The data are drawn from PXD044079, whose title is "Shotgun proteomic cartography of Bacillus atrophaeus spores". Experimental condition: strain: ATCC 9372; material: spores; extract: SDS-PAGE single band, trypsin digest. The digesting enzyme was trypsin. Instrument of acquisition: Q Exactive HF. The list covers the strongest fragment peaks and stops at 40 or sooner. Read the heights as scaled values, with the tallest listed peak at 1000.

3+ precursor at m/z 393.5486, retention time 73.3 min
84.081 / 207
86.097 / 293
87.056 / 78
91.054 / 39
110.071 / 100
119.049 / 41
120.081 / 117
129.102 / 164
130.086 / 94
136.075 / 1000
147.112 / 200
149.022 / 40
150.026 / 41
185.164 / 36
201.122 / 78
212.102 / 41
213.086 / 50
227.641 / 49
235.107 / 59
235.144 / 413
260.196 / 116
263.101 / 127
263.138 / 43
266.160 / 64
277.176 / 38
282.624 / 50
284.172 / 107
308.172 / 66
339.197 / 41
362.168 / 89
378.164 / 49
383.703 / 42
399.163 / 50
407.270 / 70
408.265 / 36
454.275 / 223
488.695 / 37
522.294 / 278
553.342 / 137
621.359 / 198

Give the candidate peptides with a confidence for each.
  NPDWIVGLHK, probability 99%

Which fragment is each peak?
| m/z | ion |
|---|---|
| 86.097 | imm(L/I) |
| 454.275 | y4 |
| 84.081 | imm(K-NH3) |
| 147.112 | y1 |
| 129.102 | y1-H2O |
| 553.342 | y5 |
| 284.172 | y2 |
| 110.071 | imm(H) |
| 130.086 | y1-NH3 |
| 87.056 | a1 |
| 308.172 | internal GLH |
| 266.160 | y2-H2O |
| 399.163 | internal PDW |
| 227.641 | y4^2+ |
| 212.102 | b2 |
| 277.176 | y5^2+ |

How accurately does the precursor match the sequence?
The theoretical m/z is 393.5487, which gives an error of -0.4 ppm.

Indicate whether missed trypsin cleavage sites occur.
Count: 0.

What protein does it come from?
Heptaprenylglyceryl phosphate synthase (pcrB, A0ABM5LTN7), residues 89 to 98.

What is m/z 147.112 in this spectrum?
Assignment for m/z 147.112: y1, i.e. the last residue (K), charge 1+.